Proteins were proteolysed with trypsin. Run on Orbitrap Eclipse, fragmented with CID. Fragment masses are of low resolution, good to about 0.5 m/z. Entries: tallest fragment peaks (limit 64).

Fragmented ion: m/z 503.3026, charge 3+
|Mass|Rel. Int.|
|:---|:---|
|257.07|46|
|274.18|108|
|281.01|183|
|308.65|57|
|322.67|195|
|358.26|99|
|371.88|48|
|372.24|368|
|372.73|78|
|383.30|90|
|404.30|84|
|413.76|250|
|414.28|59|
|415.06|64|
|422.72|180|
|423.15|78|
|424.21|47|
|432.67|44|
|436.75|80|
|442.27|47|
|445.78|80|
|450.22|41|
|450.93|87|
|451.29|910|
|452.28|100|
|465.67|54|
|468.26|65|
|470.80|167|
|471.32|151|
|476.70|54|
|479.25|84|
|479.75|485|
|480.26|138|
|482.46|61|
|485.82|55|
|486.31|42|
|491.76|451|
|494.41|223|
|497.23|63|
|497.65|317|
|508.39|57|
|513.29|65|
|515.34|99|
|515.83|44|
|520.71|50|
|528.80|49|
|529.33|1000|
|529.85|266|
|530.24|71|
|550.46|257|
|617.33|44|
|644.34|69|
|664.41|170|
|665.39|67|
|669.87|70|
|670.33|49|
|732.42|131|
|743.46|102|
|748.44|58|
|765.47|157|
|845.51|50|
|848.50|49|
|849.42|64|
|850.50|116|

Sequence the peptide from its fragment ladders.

At charge 3+, a precursor m/z of 503.3026 gives a neutral mass of 1506.886 Da.

y ions, from the C-terminus, starting at water plus a proton (19.018):
y1 451.29: +432.27 = K(+304.21)
y2 550.46: +99.17 = V
y3 664.41: +113.95 = N
y4 765.47: +101.06 = T
Subtracting the last y ion from MH+: 742.42 = an unresolved gap

b series, read from the N-terminus, starting from a proton (1.007):
b1 442.27: +441.26 = H with the terminal +304.21
b2 513.29: +71.02 = A
b3 644.34: +131.05 = M
b4 743.46: +99.12 = V

Record: peptide (tmtpro)-HAMVTNVK(tmtpro), matched; mass 1506.884 Da, calculated.

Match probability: 0.99
Explained peaks:
  451.29 y1 +K(tmtpro)
  550.46 y2 +V
  664.41 y3 +N
  765.47 y4 +T
  383.30 y4²⁺
  442.27 b1 +(tmtpro)-H
  513.29 b2 +A
  644.34 b3 +M
  322.67 b3²⁺
  743.46 b4 +V
  372.24 b4²⁺
  422.72 b5²⁺ +T
  479.75 b6²⁺ +N
  529.33 b7²⁺ +V
  413.76 b5-H2O²⁺
  470.80 b6-H2O²⁺
  497.65 precursor-H2O³⁺
  452.28 y1 M+1
  665.39 y3 M+1